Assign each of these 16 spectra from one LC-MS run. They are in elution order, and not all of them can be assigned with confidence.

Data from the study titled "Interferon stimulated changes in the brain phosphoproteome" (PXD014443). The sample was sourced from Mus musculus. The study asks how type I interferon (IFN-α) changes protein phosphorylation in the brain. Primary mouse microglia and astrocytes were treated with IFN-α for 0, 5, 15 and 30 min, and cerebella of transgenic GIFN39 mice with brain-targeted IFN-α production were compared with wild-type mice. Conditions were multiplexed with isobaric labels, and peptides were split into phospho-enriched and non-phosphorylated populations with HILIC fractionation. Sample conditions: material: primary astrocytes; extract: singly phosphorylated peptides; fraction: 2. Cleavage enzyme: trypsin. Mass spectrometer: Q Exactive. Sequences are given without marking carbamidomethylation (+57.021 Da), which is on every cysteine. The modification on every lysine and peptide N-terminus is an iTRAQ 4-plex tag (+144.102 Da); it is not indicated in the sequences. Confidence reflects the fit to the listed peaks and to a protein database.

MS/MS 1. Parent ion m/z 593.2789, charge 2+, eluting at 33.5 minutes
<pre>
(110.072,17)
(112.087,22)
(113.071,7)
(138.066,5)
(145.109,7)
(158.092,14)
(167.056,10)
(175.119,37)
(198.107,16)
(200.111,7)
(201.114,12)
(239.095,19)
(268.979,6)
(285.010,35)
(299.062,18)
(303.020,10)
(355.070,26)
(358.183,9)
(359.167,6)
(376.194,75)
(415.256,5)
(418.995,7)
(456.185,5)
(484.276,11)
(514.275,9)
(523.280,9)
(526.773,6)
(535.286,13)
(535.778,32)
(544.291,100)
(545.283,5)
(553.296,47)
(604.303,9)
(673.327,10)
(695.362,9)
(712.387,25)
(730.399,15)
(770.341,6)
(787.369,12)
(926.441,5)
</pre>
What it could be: {"RNS(ph)LDGGSR": 0.99}
Matched intensity: 49%
Bonds covered: 4 of 8
Measured neutral mass: 1184.543 Da
Assigned peaks:
mz,ion
112.09,imm(R-NH3)
145.11,whole tag
158.09,y1-NH3
175.12,y1
358.18,y4-H2O
359.17,y4-NH3
376.19,y4
415.26,b2
484.28,b3-H3PO4
544.29,precursor-H3PO4^2+
604.30,y6
673.33,y7-H3PO4
712.39,b5-H3PO4
787.37,y8-H3PO4

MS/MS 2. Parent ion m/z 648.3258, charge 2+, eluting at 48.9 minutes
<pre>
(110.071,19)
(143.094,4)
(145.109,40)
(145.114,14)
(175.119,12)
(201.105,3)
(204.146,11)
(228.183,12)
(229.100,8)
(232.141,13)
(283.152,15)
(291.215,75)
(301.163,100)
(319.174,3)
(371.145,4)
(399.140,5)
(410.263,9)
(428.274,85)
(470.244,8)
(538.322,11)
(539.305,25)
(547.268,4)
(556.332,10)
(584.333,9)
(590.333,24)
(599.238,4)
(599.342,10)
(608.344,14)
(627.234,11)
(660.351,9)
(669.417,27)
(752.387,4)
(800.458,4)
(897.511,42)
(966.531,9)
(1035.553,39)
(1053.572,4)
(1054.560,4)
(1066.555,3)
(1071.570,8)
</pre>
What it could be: {"SS(ph)PMLQHK": 0.99}
Matched intensity: 75%
Bonds covered: 7 of 7
Measured neutral mass: 1294.637 Da
Assigned peaks:
mz,ion
110.07,imm(H)
145.11,whole tag
201.11,int PM-CO
204.15,a1
229.10,int PM
232.14,b1
291.22,y1
301.16,b2-H3PO4
371.15,a2
399.14,b2
410.26,y2-H2O
428.27,y2
470.24,int PMLQ
538.32,y3-H2O
539.31,y3-NH3
556.33,y3
599.24,a4
599.34,precursor-H3PO4^2+
627.23,b4
669.42,y4
800.46,y5
897.51,y6
966.53,y7-H3PO4

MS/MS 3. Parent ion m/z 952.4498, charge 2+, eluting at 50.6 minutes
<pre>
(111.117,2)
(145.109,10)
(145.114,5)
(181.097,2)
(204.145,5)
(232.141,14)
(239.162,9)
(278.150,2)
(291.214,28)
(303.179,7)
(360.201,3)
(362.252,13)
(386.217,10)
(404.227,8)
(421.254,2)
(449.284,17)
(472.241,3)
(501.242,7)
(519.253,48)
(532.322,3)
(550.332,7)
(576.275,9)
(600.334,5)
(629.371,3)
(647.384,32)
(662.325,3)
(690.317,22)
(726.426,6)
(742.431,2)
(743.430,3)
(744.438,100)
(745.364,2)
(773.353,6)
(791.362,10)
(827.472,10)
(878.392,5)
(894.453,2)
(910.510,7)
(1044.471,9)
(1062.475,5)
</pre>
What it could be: {"SATDGNTSTT(ph)PPTSAK": 0.95}
Matched intensity: 87%
Bonds covered: 14 of 15
Measured neutral mass: 1902.885 Da
Assigned peaks:
mz,ion
145.11,whole tag
204.15,a1
232.14,b1
291.21,y1
303.18,b2
362.25,y2
386.22,b3-H2O
404.23,b3
449.28,y3
501.24,b4-H2O
519.25,b4
532.32,y4-H2O
550.33,y4
576.28,b5
629.37,y5-H2O
647.38,y5
662.33,a6
690.32,b6
726.43,y6-H2O
744.44,y6
773.35,b7-H2O
791.36,b7
827.47,y7-H3PO4
878.39,b8
1062.48,b10-H3PO4

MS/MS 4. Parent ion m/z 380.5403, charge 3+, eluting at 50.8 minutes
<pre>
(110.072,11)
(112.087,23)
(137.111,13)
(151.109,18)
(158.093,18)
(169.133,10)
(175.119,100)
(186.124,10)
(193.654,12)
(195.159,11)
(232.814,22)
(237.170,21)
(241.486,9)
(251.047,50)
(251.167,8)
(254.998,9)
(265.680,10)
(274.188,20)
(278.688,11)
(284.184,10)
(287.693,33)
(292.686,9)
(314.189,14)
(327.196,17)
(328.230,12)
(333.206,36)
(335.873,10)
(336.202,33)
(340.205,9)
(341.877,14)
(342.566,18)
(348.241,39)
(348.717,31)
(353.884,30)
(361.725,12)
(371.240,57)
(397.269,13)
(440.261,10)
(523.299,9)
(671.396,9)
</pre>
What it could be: {"RLSTS(ph)PVR": 0.80, "RLST(ph)SPVR": 0.15}
Same sequence; the site is what is uncertain.
Measured neutral mass: 1138.599 Da
Assigned peaks for the first candidate:
mz,ion
112.09,imm(R-NH3)
151.11,b1^2+
158.09,y1-NH3
175.12,y1
186.12,y3^2+
251.17,b3^2+
274.19,y2
292.69,b4-H2O^2+
336.20,b5-H3PO4^2+
371.24,y3
397.27,b2-NH3
440.26,y4-H3PO4
671.40,b5-H3PO4

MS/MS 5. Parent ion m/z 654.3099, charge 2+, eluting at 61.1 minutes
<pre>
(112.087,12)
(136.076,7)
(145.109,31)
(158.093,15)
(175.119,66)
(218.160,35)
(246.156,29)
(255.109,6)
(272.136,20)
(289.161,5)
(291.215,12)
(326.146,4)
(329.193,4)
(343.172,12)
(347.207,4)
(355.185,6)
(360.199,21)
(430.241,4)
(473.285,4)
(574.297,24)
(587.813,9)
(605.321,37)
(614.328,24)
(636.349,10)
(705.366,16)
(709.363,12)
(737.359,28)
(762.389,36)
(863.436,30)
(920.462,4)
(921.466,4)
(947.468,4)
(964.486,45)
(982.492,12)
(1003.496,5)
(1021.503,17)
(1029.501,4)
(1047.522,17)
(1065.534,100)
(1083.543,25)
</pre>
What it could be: {"TTTGS(ph)YIANR": 0.99}
Matched intensity: 66%
Bonds covered: 7 of 9
Measured neutral mass: 1306.605 Da
Assigned peaks:
mz,ion
112.09,imm(R-NH3)
136.08,imm(Y)
145.11,whole tag
158.09,y1-NH3
175.12,y1
218.16,a1
246.16,b1
272.14,y2-NH3
289.16,y2
329.19,b2-H2O
343.17,y3-NH3
347.21,b2
360.20,y3
430.24,b3-H2O
473.29,y4
574.30,b5-H3PO4
605.32,precursor-H3PO4^2+
636.35,y5
705.37,y6-H3PO4
737.36,b6-H3PO4
762.39,y7-H3PO4
863.44,y8-H3PO4
921.47,b8-H3PO4
964.49,y9-H3PO4

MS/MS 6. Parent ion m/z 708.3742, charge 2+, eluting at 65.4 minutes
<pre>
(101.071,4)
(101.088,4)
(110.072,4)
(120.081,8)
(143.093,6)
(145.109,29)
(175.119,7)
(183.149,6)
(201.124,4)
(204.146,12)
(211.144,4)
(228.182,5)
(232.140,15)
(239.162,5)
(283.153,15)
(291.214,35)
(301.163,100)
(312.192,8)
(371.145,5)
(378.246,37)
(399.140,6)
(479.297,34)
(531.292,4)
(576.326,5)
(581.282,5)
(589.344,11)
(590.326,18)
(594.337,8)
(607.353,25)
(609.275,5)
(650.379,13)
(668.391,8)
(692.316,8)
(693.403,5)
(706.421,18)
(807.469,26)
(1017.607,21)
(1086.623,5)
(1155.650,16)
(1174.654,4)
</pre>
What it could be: {"SS(ph)PITVQTSK": 0.99}
Matched intensity: 79%
Bonds covered: 8 of 9
Measured neutral mass: 1414.734 Da
Assigned peaks:
mz,ion
101.07,imm(Q)
145.11,whole tag
183.15,int PI-CO
201.12,int TV
204.15,a1
211.14,int PI
232.14,b1
291.21,y1
301.16,b2-H3PO4
312.19,int PIT
371.15,a2
378.25,y2
399.14,b2
479.30,y3
581.28,a4
589.34,y4-H2O
590.33,y4-NH3
607.35,y4
609.28,b4
692.32,b5-H2O
706.42,y5
807.47,y6
1017.61,y8
1086.62,y9-H3PO4

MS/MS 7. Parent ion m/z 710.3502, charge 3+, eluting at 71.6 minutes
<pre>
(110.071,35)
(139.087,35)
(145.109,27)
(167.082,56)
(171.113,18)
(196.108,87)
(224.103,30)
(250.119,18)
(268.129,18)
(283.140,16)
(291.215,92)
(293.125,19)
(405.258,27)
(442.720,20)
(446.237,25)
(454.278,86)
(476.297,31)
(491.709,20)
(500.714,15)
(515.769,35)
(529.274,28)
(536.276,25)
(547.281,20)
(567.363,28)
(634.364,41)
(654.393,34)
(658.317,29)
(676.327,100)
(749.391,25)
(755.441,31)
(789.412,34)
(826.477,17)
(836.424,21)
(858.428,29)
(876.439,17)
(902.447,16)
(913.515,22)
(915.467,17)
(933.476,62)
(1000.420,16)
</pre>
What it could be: {"RSSSSSTT(ph)PTSATSLYK": 0.20, "RSSSSS(ph)TTPTSATSLYK": 0.15, "RSSSS(ph)STTPTSATSLYK": 0.15, "RSSS(ph)SSTTPTSATSLYK": 0.10, "something unlisted": 0.40}
Same sequence; the site is what is uncertain.
Measured neutral mass: 2128.029 Da
Assigned peaks for the first candidate:
mz,ion
145.11,whole tag
291.22,y1
454.28,y2
500.71,b8-H2O^2+
567.36,y3
654.39,y4
755.44,y5
826.48,y6
913.52,y7
1000.42,b8-H2O

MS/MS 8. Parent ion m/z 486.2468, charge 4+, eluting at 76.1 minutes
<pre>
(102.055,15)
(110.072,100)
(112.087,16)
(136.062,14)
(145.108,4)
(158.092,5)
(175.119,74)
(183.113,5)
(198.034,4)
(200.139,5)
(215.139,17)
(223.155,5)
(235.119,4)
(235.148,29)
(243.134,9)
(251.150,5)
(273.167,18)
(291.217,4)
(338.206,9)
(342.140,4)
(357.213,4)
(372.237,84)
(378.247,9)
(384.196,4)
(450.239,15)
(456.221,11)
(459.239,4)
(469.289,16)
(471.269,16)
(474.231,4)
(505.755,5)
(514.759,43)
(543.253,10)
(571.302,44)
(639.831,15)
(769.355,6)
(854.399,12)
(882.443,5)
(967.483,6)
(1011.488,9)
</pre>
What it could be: {"QVPPHIELSRS(ph)PSDR": 0.85, "QVPPHIELS(ph)RSPSDR": 0.05, "QVPPHIELSRSPS(ph)DR": 0.05}
Same sequence; the site is what is uncertain.
Matched intensity: 77%
Bonds covered: 5 of 14
Measured neutral mass: 1940.958 Da
Assigned peaks for the first candidate:
mz,ion
102.06,imm(E)
110.07,imm(H)
112.09,imm(R-NH3)
145.11,whole tag
158.09,y1-NH3
175.12,y1
215.14,int IE-CO
223.16,int HI-CO
235.12,int PH
243.13,int IE
251.15,int HI
273.17,b1
372.24,b2
450.24,y8-H3PO4^2+
456.22,y4-H2O
469.29,b3
474.23,y4
514.76,y9-H3PO4^2+
543.25,y5-H3PO4
571.30,y10-H3PO4^2+
639.83,y11-H3PO4^2+

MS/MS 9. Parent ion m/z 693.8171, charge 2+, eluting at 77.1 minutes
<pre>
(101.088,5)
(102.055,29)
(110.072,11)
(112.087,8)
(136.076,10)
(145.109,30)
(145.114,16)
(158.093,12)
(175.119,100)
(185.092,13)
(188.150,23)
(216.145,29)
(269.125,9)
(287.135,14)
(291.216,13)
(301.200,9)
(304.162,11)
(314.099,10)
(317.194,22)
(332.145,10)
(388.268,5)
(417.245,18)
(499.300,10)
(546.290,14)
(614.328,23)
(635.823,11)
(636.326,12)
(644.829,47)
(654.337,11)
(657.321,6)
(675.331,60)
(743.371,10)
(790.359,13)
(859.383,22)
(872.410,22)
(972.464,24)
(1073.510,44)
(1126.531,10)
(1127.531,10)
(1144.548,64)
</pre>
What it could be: {"ATIS(ph)DEEIER": 0.99}
Matched intensity: 72%
Bonds covered: 8 of 9
Measured neutral mass: 1385.620 Da
Assigned peaks:
mz,ion
102.06,imm(E)
112.09,imm(R-NH3)
145.11,whole tag
158.09,y1-NH3
175.12,y1
188.15,a1
216.15,b1
287.14,y2-NH3
304.16,y2
317.19,b2
417.25,y3
499.30,b4-H3PO4
546.29,y4
614.33,b5-H3PO4
644.83,precursor-H3PO4^2+
657.32,y5-H2O
675.33,y5
743.37,b6-H3PO4
790.36,y6
859.38,y7-H3PO4
872.41,b7-H3PO4
972.46,y8-H3PO4
1073.51,y9-H3PO4

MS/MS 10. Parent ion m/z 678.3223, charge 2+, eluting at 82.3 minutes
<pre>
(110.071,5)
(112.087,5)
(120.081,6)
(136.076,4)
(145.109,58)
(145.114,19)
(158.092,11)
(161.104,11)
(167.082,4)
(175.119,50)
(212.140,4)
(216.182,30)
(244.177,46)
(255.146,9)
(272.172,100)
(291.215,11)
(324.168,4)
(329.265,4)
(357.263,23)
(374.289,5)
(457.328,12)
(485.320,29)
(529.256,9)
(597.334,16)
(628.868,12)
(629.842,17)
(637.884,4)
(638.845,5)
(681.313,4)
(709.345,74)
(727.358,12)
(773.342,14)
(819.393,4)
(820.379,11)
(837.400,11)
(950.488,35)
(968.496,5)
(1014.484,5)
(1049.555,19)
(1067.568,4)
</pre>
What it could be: {"VIQPM(ox)GMS(ph)PR": 0.95, "VIQPMGM(ox)S(ph)PR": 0.05}
Same sequence; the site is what is uncertain.
Matched intensity: 57%
Bonds covered: 5 of 9
Measured neutral mass: 1354.630 Da
Assigned peaks for the first candidate:
mz,ion
112.09,imm(R-NH3)
145.11,whole tag
158.09,y1-NH3
175.12,y1
216.18,a1
244.18,b1
255.15,y2-NH3
272.17,y2
329.27,a2
357.26,b2
457.33,a3
485.32,b3
529.26,y5-H3PO4
773.34,y7-H3PO4
1014.48,y9-H3PO4

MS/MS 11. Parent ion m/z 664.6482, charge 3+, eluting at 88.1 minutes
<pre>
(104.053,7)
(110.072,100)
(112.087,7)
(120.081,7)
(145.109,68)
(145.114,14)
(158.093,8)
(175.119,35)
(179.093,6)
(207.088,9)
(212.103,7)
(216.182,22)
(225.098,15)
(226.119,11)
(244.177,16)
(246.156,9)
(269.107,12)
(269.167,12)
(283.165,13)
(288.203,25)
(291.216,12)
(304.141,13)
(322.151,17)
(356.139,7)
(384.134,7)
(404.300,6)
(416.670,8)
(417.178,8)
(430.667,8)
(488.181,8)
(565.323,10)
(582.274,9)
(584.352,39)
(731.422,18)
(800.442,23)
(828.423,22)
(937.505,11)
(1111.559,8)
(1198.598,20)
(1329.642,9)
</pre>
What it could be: {"VPSHMSSSHS(ph)FPQLAR": 0.98}
Matched intensity: 78%
Bonds covered: 6 of 15
Measured neutral mass: 1990.923 Da
Assigned peaks:
mz,ion
104.05,imm(M)
110.07,imm(H)
112.09,imm(R-NH3)
120.08,imm(F)
145.11,whole tag
158.09,y1-NH3
175.12,y1
207.09,int SH-H2O
216.18,a1
225.10,int SH
226.12,int PQ
244.18,b1
246.16,y2
269.11,int HM
283.17,b4^2+
304.14,int PSH-H2O
322.15,int PSH
356.14,int SHM
565.32,b4
582.27,b10-H3PO4^2+
584.35,y5
731.42,y6
800.44,y7-H3PO4
937.51,y8-H3PO4
1111.56,y10-H3PO4
1198.60,y11-H3PO4
1329.64,y12-H3PO4

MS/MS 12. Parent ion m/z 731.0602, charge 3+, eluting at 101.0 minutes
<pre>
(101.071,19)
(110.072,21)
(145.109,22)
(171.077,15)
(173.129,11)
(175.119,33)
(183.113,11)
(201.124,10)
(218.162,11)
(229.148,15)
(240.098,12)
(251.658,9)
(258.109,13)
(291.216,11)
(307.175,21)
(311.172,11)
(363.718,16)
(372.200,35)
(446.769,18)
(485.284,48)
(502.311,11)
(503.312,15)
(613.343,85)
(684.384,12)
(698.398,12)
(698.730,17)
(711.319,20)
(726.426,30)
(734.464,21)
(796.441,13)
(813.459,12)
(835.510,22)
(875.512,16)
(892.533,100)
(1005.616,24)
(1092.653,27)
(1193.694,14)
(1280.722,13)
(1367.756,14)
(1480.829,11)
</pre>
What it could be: {"T(ph)GSLQLSSTSIGTSSLKR": 0.65, "TGS(ph)LQLSSTSIGTSSLKR": 0.30}
Same sequence; the site is what is uncertain.
Measured neutral mass: 2190.159 Da
Assigned peaks for the first candidate:
mz,ion
101.07,imm(Q)
145.11,whole tag
173.13,int SL-CO
175.12,y1
183.11,int SL-H2O
201.12,int SL
372.20,b3-H3PO4
446.77,y7^2+
485.28,b4-H3PO4
503.31,y8^2+
613.34,b5-H3PO4
684.38,y12^2+
698.40,precursor-H3PO4^3+
698.73,precursor-H3PO4^3+ iso1
711.32,b5
726.43,b6-H3PO4
734.46,y5
796.44,y14-NH3^2+
813.46,b7-H3PO4
835.51,y6
875.51,y7-NH3
892.53,y7
1005.62,y8
1092.65,y9
1193.69,y10
1280.72,y11
1367.76,y12
1480.83,y13

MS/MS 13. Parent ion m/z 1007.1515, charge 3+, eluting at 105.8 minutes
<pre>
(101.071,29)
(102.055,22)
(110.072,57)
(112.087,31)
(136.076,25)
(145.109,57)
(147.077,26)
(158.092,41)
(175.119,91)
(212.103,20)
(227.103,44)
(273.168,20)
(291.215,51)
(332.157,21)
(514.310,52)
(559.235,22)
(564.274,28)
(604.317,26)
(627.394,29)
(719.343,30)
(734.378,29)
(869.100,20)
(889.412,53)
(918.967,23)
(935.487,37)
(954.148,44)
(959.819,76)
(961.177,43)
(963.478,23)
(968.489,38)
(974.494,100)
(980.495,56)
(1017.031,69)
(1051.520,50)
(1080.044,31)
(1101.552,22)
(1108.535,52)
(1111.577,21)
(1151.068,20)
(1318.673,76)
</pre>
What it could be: {"ESSRDTS(ph)PVRSFQPLGPGYGISQSSR": 0.85, "something unlisted": 0.15}
Matched intensity: 54%
Bonds covered: 10 of 25
Measured neutral mass: 3018.433 Da
Assigned peaks:
mz,ion
101.07,imm(Q)
102.06,imm(E)
112.09,imm(R-NH3)
136.08,imm(Y)
145.11,whole tag
158.09,y1-NH3
175.12,y1
212.10,int GPG
332.16,y3-NH3
564.27,y5
604.32,b4
719.34,b5
734.38,y7
889.41,b7-H3PO4
918.97,y17^2+
974.49,precursor-H3PO4^3+
1017.03,y19^2+
1051.52,y10
1108.54,y11
1318.67,y13

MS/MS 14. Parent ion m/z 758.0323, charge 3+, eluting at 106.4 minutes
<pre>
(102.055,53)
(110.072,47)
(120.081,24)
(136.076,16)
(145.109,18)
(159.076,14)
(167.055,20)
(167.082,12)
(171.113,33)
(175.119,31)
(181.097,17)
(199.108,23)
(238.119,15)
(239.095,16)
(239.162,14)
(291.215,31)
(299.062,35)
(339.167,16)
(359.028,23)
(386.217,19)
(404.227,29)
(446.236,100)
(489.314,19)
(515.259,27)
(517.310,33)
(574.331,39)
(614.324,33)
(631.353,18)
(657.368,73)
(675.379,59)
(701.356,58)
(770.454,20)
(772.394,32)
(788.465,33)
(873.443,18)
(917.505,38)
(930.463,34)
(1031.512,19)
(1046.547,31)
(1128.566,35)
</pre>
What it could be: {"TGTLGTLEEPTGTASVS(ph)PSSR": 0.98}
Matched intensity: 77%
Bonds covered: 9 of 20
Measured neutral mass: 2271.075 Da
Assigned peaks:
mz,ion
102.06,imm(E)
145.11,whole tag
159.08,int GT
171.11,int LG
175.12,y1
181.10,int PT-H2O
199.11,int PT
386.22,b3-H2O
404.23,b3
446.24,y4
489.31,a4
515.26,y5-H3PO4
517.31,b4
574.33,b5
614.32,y6-H3PO4
657.37,b6-H2O
675.38,b6
701.36,y7-H3PO4
770.45,b7-H2O
772.39,y8-H3PO4
788.47,b7
873.44,y9-H3PO4
917.51,b8
930.46,y10-H3PO4
1031.51,y11-H3PO4
1046.55,b9
1128.57,y12-H3PO4

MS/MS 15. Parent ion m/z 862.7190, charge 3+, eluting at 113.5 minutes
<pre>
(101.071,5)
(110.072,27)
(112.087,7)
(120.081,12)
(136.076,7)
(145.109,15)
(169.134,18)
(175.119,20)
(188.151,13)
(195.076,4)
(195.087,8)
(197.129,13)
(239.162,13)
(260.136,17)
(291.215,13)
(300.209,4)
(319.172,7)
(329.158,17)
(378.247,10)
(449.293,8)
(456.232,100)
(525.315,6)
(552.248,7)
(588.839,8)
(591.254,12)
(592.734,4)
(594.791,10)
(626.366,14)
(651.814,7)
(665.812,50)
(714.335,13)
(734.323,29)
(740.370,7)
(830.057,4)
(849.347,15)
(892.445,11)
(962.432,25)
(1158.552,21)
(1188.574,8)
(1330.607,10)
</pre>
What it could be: {"DS(ph)FDDRGPSLNPVLDYDHGSR": 0.99}
Matched intensity: 76%
Bonds covered: 8 of 20
Measured neutral mass: 2585.135 Da
Assigned peaks:
mz,ion
110.07,imm(H)
112.09,imm(R-NH3)
120.08,imm(F)
136.08,imm(Y)
145.11,whole tag
169.13,int PV-CO
175.12,y1
195.09,int HG
197.13,int PV
260.14,b1
319.17,y3
329.16,b2-H3PO4
456.23,y4
552.25,b9-H3PO4^2+
591.25,b4-H3PO4
665.81,b11-H3PO4^2+
714.34,b12-H3PO4^2+
734.32,y6
830.06,precursor-H3PO4^3+
849.35,y7
962.43,y8
1158.55,y10
1330.61,b11-H3PO4

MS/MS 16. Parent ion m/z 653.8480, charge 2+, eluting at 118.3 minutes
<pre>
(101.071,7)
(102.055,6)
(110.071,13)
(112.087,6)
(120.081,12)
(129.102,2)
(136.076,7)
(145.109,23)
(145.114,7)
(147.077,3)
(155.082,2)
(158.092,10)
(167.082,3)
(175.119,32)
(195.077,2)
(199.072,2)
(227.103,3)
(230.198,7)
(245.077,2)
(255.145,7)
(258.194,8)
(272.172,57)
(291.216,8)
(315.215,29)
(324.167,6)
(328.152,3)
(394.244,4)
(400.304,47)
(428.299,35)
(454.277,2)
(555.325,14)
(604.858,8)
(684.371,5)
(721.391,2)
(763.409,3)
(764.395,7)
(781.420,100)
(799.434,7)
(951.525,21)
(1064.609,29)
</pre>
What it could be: {"LGIPETIS(ph)PR": 0.98}
Matched intensity: 77%
Bonds covered: 5 of 9
Measured neutral mass: 1305.681 Da
Assigned peaks:
mz,ion
102.06,imm(E)
112.09,imm(R-NH3)
145.11,whole tag
158.09,y1-NH3
175.12,y1
227.10,int PE
230.20,a1
255.15,y2-NH3
258.19,b1
272.17,y2
315.22,b2
328.15,int PET
400.30,a3
428.30,b3
454.28,y4-H3PO4
555.33,y5-H3PO4
604.86,precursor-H3PO4^2+
684.37,y6-H3PO4
781.42,y7-H3PO4
951.53,y9-H3PO4